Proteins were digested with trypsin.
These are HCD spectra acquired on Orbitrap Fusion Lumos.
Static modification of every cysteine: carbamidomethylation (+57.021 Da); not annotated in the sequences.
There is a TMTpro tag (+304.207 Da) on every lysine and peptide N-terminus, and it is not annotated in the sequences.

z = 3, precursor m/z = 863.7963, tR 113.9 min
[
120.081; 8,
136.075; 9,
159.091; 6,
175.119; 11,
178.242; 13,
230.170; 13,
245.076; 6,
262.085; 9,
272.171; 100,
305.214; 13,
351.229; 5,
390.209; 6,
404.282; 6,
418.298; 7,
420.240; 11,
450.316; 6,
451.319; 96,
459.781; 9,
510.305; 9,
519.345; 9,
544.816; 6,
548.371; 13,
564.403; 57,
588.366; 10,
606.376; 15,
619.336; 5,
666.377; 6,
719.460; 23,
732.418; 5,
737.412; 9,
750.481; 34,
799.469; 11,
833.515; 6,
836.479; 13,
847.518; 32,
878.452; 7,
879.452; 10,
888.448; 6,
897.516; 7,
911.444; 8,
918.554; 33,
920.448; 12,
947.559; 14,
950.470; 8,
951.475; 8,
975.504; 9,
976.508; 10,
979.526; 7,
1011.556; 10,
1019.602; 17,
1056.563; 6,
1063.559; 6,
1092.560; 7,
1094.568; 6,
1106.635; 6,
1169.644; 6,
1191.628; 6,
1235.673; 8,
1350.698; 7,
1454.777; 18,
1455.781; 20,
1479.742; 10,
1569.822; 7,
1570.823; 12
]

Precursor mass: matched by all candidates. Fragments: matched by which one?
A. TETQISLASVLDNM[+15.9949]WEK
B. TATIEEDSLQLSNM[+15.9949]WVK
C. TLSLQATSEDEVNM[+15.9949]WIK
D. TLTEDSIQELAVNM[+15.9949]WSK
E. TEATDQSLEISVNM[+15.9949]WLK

Answer: C
A count of matched b and y ions gives 3 for A, 2 for B, 16 for C, 3 for D and 8 for E.

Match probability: 99%
Peaks accounted for: 159.091 is imm(W); 245.076 is int. ED; 262.085 is int. NM[+15.9949]; 305.214 is whole tag; 451.319 is y1; 519.345 is b2; 564.403 is y2; 588.366 is b3-H2O; 606.376 is b3; 719.460 is b4; 750.481 is y3; 833.515 is y4-CH4SO; 847.518 is b5; 897.516 is y4; 918.554 is b6; 947.559 is y5-CH4SO; 1011.556 is y5; 1019.602 is b7; 1092.560 is y16 2+; 1106.635 is b8; 1235.673 is b9; 1350.698 is b10; 1479.742 is b11